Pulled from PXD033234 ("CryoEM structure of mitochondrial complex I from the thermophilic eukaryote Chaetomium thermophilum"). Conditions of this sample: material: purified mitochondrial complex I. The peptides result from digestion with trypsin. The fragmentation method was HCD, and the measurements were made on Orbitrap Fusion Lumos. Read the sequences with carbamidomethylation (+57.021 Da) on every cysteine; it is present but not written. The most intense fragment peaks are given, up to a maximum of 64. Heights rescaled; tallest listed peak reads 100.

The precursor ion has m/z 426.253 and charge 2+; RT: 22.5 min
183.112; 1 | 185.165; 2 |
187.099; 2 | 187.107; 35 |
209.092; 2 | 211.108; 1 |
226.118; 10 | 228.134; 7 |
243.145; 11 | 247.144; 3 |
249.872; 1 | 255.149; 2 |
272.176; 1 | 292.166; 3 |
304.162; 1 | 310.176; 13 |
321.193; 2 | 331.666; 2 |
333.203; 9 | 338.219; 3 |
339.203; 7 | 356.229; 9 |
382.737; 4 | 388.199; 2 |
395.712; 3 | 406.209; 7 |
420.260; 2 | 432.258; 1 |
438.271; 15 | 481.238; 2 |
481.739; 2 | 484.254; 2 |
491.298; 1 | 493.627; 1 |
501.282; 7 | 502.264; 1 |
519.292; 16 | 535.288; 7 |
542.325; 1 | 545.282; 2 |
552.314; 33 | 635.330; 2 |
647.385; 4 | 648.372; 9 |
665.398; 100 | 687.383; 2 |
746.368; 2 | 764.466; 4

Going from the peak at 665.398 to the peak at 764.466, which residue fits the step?
A gap of 99.068 fits valine (V), residue mass 99.068.

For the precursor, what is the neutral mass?
850.491 Da, found by subtracting 1.00728 from the m/z and multiplying the difference by 2.

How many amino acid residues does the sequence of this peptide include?
It contains 7 residues.

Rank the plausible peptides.
SVLNKYK
Confidence: confident

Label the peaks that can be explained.
b(2)	187.107
LN internal	228.134
NK internal	243.145
y(2)-H2O	292.166
y(2)	310.176
y(5)++	333.203
LNK internal	356.229
y(6)++	382.737
NKY internal	406.209
y(3)-H2O	420.260
y(3)	438.271
LNKY internal	519.292
y(4)-NH3	535.288
b(5)	542.325
y(4)	552.314
y(5)-NH3	648.372
y(5)	665.398
b(6)-H2O	687.383
y(6)	764.466

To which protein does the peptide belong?
Plasma membrane ATPase (CTHT_0008510, G0S027, Chaetomium thermophilum), residues 435 to 441.

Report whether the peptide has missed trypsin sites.
The count is 1, after K5.